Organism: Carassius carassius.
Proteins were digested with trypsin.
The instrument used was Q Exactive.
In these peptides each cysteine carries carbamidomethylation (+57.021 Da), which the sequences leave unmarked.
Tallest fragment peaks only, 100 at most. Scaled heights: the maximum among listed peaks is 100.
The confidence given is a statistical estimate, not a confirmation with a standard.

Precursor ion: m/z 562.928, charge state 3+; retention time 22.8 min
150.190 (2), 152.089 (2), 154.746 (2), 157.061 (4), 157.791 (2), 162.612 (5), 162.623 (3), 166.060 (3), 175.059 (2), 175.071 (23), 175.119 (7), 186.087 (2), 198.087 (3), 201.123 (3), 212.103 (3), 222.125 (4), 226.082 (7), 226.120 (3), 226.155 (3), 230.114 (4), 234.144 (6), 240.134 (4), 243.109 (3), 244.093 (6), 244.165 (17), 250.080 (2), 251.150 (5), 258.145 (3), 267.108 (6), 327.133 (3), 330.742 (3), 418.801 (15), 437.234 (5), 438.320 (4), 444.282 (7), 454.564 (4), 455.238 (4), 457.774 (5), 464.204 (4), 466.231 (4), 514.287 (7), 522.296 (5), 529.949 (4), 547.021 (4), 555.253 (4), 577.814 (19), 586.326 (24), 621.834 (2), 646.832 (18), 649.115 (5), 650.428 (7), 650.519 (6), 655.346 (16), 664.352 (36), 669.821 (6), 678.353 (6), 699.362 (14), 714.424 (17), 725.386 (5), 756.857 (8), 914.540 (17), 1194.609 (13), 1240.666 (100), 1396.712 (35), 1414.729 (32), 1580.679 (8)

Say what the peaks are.
234.144 y2
444.282 y4
714.424 y6
914.540 y8
457.774 y8++
522.296 y9++
586.326 y10++
669.821 y11++
756.857 y13++
175.071 b2
577.814 y10-NH3++
1240.666 y11-H3PO4
664.352 y12-H3PO4++
1414.729 y13-H3PO4
157.061 b2-H2O
244.093 b3-H2O
201.123 int(SL)

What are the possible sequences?
SSSSS[Phospho]QESLNRPLSK, probability 95%